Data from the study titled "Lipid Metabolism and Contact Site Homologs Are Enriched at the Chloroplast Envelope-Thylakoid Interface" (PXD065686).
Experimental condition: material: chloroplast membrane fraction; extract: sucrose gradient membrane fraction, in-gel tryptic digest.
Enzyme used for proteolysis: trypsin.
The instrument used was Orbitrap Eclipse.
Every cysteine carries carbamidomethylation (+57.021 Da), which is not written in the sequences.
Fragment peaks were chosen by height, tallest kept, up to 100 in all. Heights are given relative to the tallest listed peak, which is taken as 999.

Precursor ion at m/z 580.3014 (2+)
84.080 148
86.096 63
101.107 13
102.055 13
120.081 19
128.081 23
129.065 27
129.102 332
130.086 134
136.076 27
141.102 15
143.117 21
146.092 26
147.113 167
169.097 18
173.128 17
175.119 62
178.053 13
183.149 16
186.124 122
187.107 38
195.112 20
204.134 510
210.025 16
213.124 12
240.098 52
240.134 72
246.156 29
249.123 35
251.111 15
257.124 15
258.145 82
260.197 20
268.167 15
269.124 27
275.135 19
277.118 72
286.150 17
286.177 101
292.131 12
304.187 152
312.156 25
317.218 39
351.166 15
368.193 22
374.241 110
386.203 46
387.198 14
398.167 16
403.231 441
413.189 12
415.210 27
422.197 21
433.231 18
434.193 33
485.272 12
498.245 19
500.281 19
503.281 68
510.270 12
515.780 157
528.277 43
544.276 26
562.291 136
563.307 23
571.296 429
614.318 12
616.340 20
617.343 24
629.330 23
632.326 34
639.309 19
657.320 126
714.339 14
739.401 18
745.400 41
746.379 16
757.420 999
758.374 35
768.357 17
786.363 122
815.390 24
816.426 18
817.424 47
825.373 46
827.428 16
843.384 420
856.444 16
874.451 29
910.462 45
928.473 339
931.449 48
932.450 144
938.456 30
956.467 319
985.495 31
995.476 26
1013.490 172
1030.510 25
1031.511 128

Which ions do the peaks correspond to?
147.11 y1 +K | 204.13 y2 +G | 317.22 y3 +I | 374.24 y4 +G | 503.28 y5 +E | 632.33 y6 +E | 874.45 y8 +EI | 515.78 y9++ +R | 286.15 b2 +ER | 528.28 b4 +EI | 657.32 b5 +E | 786.36 b6 +E | 843.38 b7 +G | 422.20 b7++ | 956.47 b8 +I | 1013.49 b9 +G | 129.10 y1-H2O | 130.09 y1-NH3 | 186.12 y2-H2O | 187.11 y2-NH3 | 485.27 y5-H2O | 614.32 y6-H2O | 856.44 y8-H2O | 269.12 b2-NH3 | 398.17 b3-NH3 | 510.27 b4-H2O | 639.31 b5-H2O | 768.36 b6-H2O | 825.37 b7-H2O | 413.19 b7-H2O++ | 938.46 b8-H2O | 995.48 b9-H2O | 498.25 b9-H2O++ | 102.06 a1 | 387.20 a3 | 500.28 a4 | 629.33 a5 | 815.39 a7 | 928.47 a8 | 985.50 a9 | 571.30 parent-H2O++ | 84.08 imm K-NH3 | 86.10 imm L/I | 101.11 imm K

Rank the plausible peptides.
EREIEEGIGK
Probability correct: 99%

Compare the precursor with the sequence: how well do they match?
By calculation the m/z is 580.3013, which means an error of +0.2 ppm.

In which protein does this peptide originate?
Large ribosomal subunit protein uL29c (KIW84_071468, A0A9D4ZW27, Pisum sativum), residues 116 to 125.